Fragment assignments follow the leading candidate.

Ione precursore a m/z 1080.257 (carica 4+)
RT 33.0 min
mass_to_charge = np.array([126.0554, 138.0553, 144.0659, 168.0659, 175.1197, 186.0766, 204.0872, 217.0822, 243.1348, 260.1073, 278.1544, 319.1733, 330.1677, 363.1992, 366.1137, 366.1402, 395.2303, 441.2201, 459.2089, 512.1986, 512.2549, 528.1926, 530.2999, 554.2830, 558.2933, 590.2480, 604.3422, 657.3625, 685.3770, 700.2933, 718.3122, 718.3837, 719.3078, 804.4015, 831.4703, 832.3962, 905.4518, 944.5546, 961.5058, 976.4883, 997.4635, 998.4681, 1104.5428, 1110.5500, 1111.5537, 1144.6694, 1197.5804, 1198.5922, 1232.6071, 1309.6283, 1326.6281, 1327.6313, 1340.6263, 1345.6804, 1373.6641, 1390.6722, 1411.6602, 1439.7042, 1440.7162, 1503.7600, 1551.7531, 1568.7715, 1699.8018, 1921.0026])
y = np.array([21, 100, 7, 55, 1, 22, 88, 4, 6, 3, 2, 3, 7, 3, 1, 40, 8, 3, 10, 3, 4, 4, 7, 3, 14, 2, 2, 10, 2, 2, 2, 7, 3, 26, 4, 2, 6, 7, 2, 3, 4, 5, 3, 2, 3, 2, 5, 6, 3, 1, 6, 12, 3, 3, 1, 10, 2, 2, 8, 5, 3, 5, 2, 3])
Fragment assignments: none made
Assignment: no reliable match
Precursor neutral mass: 4316.999 Da

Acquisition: Species of origin: Homo sapiens. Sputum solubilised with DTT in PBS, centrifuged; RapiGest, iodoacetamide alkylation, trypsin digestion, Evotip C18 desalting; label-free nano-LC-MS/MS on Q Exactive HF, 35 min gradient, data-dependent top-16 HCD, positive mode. The protein sample was treated with trypsin for digestion. MS instrument: Q Exactive HF.